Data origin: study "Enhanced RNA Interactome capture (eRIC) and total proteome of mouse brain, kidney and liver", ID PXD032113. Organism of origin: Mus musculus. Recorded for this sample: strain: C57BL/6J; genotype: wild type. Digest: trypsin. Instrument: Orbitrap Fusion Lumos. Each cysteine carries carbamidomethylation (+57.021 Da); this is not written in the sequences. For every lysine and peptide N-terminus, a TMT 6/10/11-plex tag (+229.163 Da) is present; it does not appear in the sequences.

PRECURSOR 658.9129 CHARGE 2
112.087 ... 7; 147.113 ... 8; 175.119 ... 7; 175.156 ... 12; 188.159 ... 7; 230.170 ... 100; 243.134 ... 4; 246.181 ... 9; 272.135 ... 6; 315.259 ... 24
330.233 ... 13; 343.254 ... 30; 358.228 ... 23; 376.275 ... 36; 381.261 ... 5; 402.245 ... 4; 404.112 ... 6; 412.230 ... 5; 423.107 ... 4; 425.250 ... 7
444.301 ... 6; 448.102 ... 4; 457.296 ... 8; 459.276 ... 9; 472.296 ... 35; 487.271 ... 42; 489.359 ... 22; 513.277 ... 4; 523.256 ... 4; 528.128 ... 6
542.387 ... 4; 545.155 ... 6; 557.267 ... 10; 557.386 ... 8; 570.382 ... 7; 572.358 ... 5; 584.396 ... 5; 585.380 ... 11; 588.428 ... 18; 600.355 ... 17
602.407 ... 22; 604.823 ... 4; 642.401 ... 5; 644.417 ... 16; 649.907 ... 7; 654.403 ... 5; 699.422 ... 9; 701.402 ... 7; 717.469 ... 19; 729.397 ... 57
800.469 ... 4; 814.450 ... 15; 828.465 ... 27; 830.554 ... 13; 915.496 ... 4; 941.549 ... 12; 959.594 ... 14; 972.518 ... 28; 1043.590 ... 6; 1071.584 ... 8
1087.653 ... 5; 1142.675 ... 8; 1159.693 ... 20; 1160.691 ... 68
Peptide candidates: {"QEIEVLK": "99%"}
PTMs: only the fixed ones
Theoretical neutral mass: 1315.8117 Da
Matched intensity: 48%
Backbone bonds with an ion: 6 of 6
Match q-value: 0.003
Precursor neutral mass: 1315.811 Da
Stretches of unproven order: none
Fragment annotation:
376.275 → y_1
489.359 → y_2
588.428 → y_3
717.469 → y_4
830.554 → y_5
959.594 → y_6
358.228 → b_1
487.271 → b_2
600.355 → b_3
729.397 → b_4
828.465 → b_5
941.549 → b_6
330.233 → a_1
459.276 → a_2
572.358 → a_3
701.402 → a_4
800.469 → a_5
649.907 → precursor-H2O²⁺
230.170 → tag ion